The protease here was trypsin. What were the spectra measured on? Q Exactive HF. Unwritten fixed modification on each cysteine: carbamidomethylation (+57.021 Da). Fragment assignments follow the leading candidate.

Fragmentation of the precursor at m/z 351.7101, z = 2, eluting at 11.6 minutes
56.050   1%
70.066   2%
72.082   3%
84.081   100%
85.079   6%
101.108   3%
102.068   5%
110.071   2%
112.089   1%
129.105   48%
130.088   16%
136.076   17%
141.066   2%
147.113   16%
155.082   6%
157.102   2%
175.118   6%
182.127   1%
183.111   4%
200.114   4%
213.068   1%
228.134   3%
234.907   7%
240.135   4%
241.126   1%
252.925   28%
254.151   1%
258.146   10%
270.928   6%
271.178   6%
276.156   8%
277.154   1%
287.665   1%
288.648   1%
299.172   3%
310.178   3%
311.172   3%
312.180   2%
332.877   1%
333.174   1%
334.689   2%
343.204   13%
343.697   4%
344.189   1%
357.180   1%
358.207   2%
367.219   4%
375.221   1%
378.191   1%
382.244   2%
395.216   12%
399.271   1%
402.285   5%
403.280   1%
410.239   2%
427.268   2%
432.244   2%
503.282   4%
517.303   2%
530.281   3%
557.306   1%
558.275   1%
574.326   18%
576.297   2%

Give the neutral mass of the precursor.
By the relation M = (m/z − 1.00728) × 2, M is 701.406 Da.

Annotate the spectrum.
y1 147.11 | y2 276.16 | y3 375.22 | y4 432.24 | y5 503.28 | y6 574.33 | y6^2 287.67 | b3 271.18 | b5 427.27 | y1-NH3 130.09 | y2-H2O 258.15 | b2-H2O 182.13 | b2-NH3 183.11 | b3-NH3 254.15 | b4-NH3 311.17 | b5-NH3 410.24 | a1 101.11 | a5 399.27 | prec-NH3^2 343.20 | int. AGV 228.13 | int. AAGV 299.17 | int. AGVE 357.18 | V immonium 72.08 | K-NH3 immonium 84.08

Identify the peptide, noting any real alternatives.
KAAGVEK (confident)

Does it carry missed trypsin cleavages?
The chain stayed uncut after K1, which makes 1.

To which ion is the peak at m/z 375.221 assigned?
That's y3 at m/z 375.221, in other words the last 3 residues (VEK), charge 1+.